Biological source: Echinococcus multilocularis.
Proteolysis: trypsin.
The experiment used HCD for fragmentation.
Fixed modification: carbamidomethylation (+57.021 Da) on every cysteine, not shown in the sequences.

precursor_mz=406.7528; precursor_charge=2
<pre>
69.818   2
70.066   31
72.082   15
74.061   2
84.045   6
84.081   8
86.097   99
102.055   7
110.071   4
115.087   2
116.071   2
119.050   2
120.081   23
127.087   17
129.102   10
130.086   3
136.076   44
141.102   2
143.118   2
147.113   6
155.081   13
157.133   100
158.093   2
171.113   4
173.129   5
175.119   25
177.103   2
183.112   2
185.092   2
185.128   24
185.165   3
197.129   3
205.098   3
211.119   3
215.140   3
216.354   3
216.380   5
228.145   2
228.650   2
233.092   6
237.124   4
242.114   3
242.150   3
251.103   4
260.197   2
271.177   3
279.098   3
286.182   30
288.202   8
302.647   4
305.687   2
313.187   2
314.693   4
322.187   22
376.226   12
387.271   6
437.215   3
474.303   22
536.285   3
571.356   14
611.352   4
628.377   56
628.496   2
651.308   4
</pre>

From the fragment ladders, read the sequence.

Since the precursor at m/z 406.7528 has charge 2+, its neutral mass is 811.491 Da.

Stepping through the y ions from the C-terminus, beginning from water plus a proton (19.018):
y1 175.119: +156.101 = R
y2 288.202: +113.083 = L/I
y3 387.271: +99.069 = V
y4 474.303: +87.032 = S
y5 571.356: +97.053 = P
y6 628.377: +57.021 = G
Whole peptide (MH+) minus the last y ion: 184.12 = possibly A + L/I (order not shown)

b ions: N-terminus first, starting mass one proton (1.007):
b2 185.128: +184.121 = possibly A + L/I (order not shown)
b3 242.150: +57.022 = G

Partial sequence: {184.121}GPSVLR. Read L as L or I.

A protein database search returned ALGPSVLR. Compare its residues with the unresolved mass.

- AL: calculated 184.121, observed 184.121
The whole peptide comes to 811.492 Da, against 811.491 measured.

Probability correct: 0.99
Explained peaks: 70.066: imm(P), 72.082: imm(V), 86.097: imm(L/I), 127.087: GP-CO internal, 143.118: LG-CO internal, 155.081: GP internal, 157.133: a2, 158.093: y1-NH3, 171.113: LG internal, 175.119: y1, 185.092: PS internal, 185.128: b2, 228.650: y4-H2O^2+, 242.114: GPS internal, 242.150: b3, 271.177: y2-NH3, 286.182: y5^2+, 288.202: y2, 305.687: y6-H2O^2+, 314.693: y6^2+, 387.271: y3, 474.303: y4, 571.356: y5, 611.352: y6-NH3, 628.377: y6